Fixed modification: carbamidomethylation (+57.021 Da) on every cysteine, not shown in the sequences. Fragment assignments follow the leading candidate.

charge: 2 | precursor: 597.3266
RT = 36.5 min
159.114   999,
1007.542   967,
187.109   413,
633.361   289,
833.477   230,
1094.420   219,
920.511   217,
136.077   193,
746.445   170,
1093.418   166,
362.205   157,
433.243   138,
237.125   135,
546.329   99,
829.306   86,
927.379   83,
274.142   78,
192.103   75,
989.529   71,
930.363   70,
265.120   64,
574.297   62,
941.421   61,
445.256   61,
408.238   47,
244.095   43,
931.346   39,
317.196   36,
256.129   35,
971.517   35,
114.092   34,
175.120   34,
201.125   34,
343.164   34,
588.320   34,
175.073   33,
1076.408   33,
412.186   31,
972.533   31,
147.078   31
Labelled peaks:
ion	m/z
internal-SS-CO	147.078
a2	159.114
internal-SS	175.073
b2	187.109
internal-SL	201.125
b3-H2O	256.129
b3	274.142
b4-H2O	343.164
y3	362.205
y8-H2O²⁺	408.238
y4	433.243
y5	546.329
parent-H2O²⁺	588.320
y6	633.361
y7	746.445
y8	833.477
y9	920.511
y10-H2O	989.529
y10	1007.542
Putative IDs: {"SVSSSLSLASQK": "99%"}
Modifications: none
Source protein: Calcium/calmodulin-dependent protein kinase type 1D (CAMK1D, Q8IU85)
Measured neutral mass: 1192.639 Da

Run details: The sample was prepared from Homo sapiens. Method used for fragmentation: HCD.